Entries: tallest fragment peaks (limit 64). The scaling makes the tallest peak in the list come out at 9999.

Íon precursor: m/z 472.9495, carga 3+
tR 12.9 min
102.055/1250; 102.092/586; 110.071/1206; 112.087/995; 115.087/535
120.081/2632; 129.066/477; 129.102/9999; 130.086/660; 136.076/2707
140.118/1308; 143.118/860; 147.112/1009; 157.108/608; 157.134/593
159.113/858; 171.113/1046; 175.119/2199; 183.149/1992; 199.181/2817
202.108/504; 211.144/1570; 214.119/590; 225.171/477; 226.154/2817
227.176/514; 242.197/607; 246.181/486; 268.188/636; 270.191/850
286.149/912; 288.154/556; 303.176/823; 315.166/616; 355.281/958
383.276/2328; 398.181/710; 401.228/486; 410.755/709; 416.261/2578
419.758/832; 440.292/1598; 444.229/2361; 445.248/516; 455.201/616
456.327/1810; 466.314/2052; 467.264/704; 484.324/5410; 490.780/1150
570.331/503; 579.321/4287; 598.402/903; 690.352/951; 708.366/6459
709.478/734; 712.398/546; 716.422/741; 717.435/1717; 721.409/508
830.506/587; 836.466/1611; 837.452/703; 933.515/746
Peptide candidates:
1. RILTPKEYLQR | 99%
Modified residues: none; Calculated mass: 1415.8249 Da; Mass error: +1.3 ppm; Explained intensity: 53%; Bond coverage: 9 of 10; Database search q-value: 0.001; Protein: Retroelement silencing factor 1 (RESF1, Q9HCM1); Protein positions: 1442-1452; Order not shown by the fragments: R1-I2
Assignments:
102.055/1250 = immonium E; 102.092/586 = unassigned; 110.071/1206 = unassigned; 112.087/995 = immonium R-NH3; 115.087/535 = unassigned
120.081/2632 = unassigned; 129.066/477 = unassigned; 129.102/9999 = unassigned; 130.086/660 = unassigned; 136.076/2707 = immonium Y
140.118/1308 = unassigned; 143.118/860 = unassigned; 147.112/1009 = unassigned; 157.108/608 = y1-H2O+; 157.134/593 = unassigned
159.113/858 = unassigned; 171.113/1046 = unassigned; 175.119/2199 = y1+; 183.149/1992 = unassigned; 199.181/2817 = internal IL-CO
202.108/504 = unassigned; 211.144/1570 = unassigned; 214.119/590 = unassigned; 225.171/477 = unassigned; 226.154/2817 = internal PK
227.176/514 = internal IL; 242.197/607 = a2+; 246.181/486 = unassigned; 268.188/636 = unassigned; 270.191/850 = b2+
286.149/912 = y2-NH3+; 288.154/556 = unassigned; 303.176/823 = y2+; 315.166/616 = unassigned; 355.281/958 = a3+
383.276/2328 = b3+; 398.181/710 = unassigned; 401.228/486 = unassigned; 410.755/709 = b7-H2O++; 416.261/2578 = y3+
419.758/832 = b7++; 440.292/1598 = unassigned; 444.229/2361 = unassigned; 445.248/516 = unassigned; 455.201/616 = unassigned
456.327/1810 = a4+; 466.314/2052 = b4-H2O+; 467.264/704 = y7++; 484.324/5410 = b4+; 490.780/1150 = unassigned
570.331/503 = unassigned; 579.321/4287 = y4+; 598.402/903 = unassigned; 690.352/951 = y5-H2O+; 708.366/6459 = y5+
709.478/734 = b6+; 712.398/546 = unassigned; 716.422/741 = unassigned; 717.435/1717 = unassigned; 721.409/508 = unassigned
830.506/587 = unassigned; 836.466/1611 = y6+; 837.452/703 = unassigned; 933.515/746 = y7+

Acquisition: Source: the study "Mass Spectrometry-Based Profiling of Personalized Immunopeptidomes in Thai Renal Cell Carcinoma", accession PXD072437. Organism: Homo sapiens. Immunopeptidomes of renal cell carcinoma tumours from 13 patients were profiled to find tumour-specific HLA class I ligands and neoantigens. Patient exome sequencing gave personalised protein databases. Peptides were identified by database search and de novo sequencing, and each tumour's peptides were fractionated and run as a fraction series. Note that the peptides were measured with no protease digestion. Acquired on Q Exactive HF.